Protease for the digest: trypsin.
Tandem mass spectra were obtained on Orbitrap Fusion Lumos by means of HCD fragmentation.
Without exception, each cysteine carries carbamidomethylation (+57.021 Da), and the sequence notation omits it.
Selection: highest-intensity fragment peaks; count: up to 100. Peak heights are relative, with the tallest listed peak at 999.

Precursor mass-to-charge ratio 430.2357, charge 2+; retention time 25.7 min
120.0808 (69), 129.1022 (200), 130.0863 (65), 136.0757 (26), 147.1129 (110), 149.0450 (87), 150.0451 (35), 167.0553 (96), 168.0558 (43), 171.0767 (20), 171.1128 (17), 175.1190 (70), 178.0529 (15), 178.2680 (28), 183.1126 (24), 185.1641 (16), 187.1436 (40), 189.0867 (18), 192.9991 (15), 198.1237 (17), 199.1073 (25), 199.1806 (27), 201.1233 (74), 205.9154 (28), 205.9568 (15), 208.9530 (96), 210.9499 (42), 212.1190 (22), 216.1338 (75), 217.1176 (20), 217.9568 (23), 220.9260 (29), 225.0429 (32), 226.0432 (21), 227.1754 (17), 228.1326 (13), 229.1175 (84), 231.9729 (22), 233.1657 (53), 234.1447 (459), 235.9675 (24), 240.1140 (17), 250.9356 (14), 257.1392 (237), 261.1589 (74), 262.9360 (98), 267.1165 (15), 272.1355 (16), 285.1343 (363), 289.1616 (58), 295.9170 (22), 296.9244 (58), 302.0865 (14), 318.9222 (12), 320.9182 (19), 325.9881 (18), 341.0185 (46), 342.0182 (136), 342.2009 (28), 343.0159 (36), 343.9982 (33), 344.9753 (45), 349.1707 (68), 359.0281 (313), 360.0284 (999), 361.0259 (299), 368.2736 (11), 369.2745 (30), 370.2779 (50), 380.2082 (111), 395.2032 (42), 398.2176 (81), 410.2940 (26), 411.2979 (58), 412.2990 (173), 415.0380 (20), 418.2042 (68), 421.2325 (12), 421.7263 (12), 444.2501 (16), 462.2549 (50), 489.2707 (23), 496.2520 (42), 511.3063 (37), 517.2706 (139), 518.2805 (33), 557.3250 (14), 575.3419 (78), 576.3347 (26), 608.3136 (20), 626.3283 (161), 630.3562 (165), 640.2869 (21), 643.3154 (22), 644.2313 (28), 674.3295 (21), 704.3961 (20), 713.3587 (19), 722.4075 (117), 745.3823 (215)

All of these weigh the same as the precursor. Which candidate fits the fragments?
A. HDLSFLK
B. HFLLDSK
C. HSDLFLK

Answer: B
The counts of b and y ions that match are 3 for A, 11 for B and 3 for C.

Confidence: 99%
Annotated peaks: 234.1447 is y2; 285.1343 is b2; 257.1392 is a2; 129.1022 is y1-H2O; 626.3283 is b5; 722.4075 is y6; 380.2082 is b3-H2O; 147.1129 is y1; 398.2176 is b3; 575.3419 is y5; 216.1338 is y2-H2O; 120.0808 is imm(F); 349.1707 is y3; 130.0863 is y1-NH3; 462.2549 is y4; 511.3063 is b4; 342.2009 is int. LLD; 489.2707 is int. FLLD; 217.1176 is y2-NH3; 608.3136 is b5-H2O; 704.3961 is y6-H2O; 713.3587 is b6; 444.2501 is y4-H2O; 557.3250 is y5-H2O; 421.7263 is precursor-NH3++; 421.2325 is precursor-H2O++